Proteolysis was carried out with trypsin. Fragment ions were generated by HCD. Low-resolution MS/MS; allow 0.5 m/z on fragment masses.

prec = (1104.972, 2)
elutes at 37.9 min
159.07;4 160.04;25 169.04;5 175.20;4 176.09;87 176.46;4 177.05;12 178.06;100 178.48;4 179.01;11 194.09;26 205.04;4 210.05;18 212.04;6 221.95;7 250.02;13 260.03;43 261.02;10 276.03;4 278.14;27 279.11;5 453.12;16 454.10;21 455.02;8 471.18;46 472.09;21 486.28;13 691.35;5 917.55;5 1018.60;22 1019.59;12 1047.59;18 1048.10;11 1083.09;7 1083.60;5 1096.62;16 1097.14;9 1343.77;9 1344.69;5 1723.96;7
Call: DRVDC[+57.0215]GYPEVTPEQC[+57.0215]NNR
Reliability: 90%
Molecular formula: C88H137N29O34S2 | Theoretical neutral mass: 2207.9324 Da | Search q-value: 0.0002 | Order taken from the database: R2-D4, C5-Y7, P8-V10, P12-E13, Q14-N17
Explained peaks:
y1+	175.20
b4+	486.28
y5+	691.35
y7+	917.55
y8+	1018.60
y8+ isotope	1019.59
y17++	1047.59
y11+	1343.77
y11+ isotope	1344.69
y14+	1723.96